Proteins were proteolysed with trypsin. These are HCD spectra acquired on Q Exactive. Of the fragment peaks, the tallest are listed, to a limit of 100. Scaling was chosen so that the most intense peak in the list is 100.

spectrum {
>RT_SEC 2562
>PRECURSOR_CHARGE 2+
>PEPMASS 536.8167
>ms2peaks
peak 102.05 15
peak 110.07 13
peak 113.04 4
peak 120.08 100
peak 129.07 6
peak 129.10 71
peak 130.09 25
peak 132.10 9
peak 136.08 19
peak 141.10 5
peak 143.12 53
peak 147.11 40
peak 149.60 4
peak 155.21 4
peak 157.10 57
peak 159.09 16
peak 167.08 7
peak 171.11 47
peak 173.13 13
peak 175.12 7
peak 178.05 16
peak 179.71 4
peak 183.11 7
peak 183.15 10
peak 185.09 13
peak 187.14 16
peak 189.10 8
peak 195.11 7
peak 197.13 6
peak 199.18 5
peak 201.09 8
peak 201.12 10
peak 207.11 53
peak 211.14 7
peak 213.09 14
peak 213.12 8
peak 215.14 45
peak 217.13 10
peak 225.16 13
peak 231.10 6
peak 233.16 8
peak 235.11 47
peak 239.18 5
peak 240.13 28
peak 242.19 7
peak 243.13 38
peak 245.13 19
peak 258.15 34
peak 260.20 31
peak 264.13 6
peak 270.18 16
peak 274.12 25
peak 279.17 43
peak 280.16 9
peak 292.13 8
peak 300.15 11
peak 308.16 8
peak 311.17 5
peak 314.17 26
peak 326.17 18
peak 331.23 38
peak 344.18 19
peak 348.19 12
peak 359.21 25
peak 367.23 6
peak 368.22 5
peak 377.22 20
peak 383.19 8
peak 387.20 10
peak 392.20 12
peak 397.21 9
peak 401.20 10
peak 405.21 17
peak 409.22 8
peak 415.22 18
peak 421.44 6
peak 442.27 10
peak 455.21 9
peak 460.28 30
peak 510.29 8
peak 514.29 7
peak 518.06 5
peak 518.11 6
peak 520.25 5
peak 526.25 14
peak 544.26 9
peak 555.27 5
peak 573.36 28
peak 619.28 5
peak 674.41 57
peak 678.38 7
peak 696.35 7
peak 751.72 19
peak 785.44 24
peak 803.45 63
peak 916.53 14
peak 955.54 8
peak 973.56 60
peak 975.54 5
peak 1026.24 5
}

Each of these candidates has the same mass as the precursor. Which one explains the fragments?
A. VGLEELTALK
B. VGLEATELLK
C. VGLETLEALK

VGLETLEALK, choice C. Matches (b and y ions) = 9 for A, 8 for B and 11 for C.

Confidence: firm
Peak assignments:
| m/z | ion |
|---|---|
| 147.11 | y1+ |
| 260.20 | y2+ |
| 331.23 | y3+ |
| 460.28 | y4+ |
| 573.36 | y5+ |
| 674.41 | y6+ |
| 803.45 | y7+ |
| 916.53 | y8+ |
| 973.56 | y9+ |
| 157.10 | b2+ |
| 270.18 | b3+ |
| 130.09 | y1-NH3+ |
| 442.27 | y4-H2O+ |
| 785.44 | y7-H2O+ |
| 129.10 | a2+ |
| 242.19 | a3+ |
| 300.15 | int(GLE) |
| 314.17 | int(LEA) |
| 326.17 | int(LET-H2O) |
| 344.18 | int(LET) |
| 401.20 | int(GLET) |
| 415.22 | int(TLEA) |
| 102.05 | imm E |